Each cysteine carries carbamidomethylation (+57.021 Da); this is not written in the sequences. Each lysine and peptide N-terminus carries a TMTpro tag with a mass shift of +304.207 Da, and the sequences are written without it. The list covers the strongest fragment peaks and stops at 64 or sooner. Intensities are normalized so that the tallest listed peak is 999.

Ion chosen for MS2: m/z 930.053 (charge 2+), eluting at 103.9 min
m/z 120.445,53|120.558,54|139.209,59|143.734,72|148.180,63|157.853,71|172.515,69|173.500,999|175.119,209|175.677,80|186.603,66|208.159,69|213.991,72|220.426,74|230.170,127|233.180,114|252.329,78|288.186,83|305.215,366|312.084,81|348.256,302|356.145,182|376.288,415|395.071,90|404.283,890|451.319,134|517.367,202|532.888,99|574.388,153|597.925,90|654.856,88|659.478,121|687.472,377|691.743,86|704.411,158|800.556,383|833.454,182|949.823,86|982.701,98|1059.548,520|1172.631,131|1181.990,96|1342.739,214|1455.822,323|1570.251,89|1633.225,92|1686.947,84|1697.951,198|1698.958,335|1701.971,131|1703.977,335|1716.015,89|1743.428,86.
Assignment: VLGLLPEEITAMLR - very high, 99%
PTMs: only the fixed ones
Chemical formula: C78[13C]7H148N18[15N]2O23S
Matched intensity: 50%
Bond coverage: 8 of 13
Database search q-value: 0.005
Protein: Myosin heavy chain 14 (Myh14, A0A8I6A9A3)
Peak identities:
m/z 120.445,53 <?>|120.558,54 <?>|139.209,59 <?>|143.734,72 <?>|148.180,63 <?>|157.853,71 <?>|172.515,69 <?>|173.500,999 <?>|175.119,209 <y1+>|175.677,80 <?>|186.603,66 <?>|208.159,69 <?>|213.991,72 <?>|220.426,74 <?>|230.170,127 <?>|233.180,114 <?>|252.329,78 <?>|288.186,83 <?>|305.215,366 <whole tag>|312.084,81 <?>|348.256,302 <?>|356.145,182 <internal-PEE>|376.288,415 <a1+>|395.071,90 <?>|404.283,890 <b1+>|451.319,134 <?>|517.367,202 <b2+>|532.888,99 <?>|574.388,153 <b3+>|597.925,90 <?>|654.856,88 <?>|659.478,121 <a4+>|687.472,377 <b4+>|691.743,86 <?>|704.411,158 <y6+>|800.556,383 <b5+>|833.454,182 <y7+>|949.823,86 <?>|982.701,98 <?>|1059.548,520 <y9+>|1172.631,131 <y10+>|1181.990,96 <?>|1342.739,214 <y12+>|1455.822,323 <y13+>|1570.251,89 <?>|1633.225,92 <?>|1686.947,84 <?>|1697.951,198 <?>|1698.958,335 <?>|1701.971,131 <?>|1703.977,335 <?>|1716.015,89 <?>|1743.428,86 <?>.

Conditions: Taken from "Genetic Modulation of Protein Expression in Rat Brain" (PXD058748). The sample under study is from Rattus norvegicus. Conditions of this sample: material: whole brain. The enzyme used for digestion was trypsin. The instrument was Orbitrap Fusion, and the fragmentation method was HCD.